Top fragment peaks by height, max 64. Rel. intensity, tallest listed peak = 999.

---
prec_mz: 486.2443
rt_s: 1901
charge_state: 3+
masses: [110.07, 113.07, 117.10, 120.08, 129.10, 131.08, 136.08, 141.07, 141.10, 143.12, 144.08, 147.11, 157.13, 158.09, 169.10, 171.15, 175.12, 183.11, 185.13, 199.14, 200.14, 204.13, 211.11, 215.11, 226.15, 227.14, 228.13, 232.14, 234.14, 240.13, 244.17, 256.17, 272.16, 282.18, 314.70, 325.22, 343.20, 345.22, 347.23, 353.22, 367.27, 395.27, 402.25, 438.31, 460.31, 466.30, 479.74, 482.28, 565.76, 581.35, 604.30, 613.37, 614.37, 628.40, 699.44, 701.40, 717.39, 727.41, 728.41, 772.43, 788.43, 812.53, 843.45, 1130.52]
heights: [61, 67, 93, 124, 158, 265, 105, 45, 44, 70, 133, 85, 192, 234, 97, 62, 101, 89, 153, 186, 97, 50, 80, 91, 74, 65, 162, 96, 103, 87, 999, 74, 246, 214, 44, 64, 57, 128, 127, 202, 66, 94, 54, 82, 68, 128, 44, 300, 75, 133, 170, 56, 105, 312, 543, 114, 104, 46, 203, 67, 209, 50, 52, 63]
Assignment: VQVGDDDFVH[Carbamidomethyl]IR
Estimated probability: 0.25
Alternative assignments: anything else - 0.75
Measured neutral mass: 1455.711 Da
Peaks accounted for: 110.07 -> immonium H, 120.08 -> immonium F, 158.09 -> y1-NH3, 175.12 -> y1, 200.14 -> a2, 211.11 -> b2-NH3, 228.13 -> b2, 479.74 -> y7 2+, 482.28 -> y3, 565.76 -> y9 2+, 581.35 -> y4, 728.41 -> y5, 843.45 -> y6, 1130.52 -> y9

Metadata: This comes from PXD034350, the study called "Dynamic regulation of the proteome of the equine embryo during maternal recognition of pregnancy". Source species: Equus caballus. Sample details: material: embryo (conceptus). For digestion, trypsin was used. Spectra were recorded on Q Exactive HF using HCD fragmentation.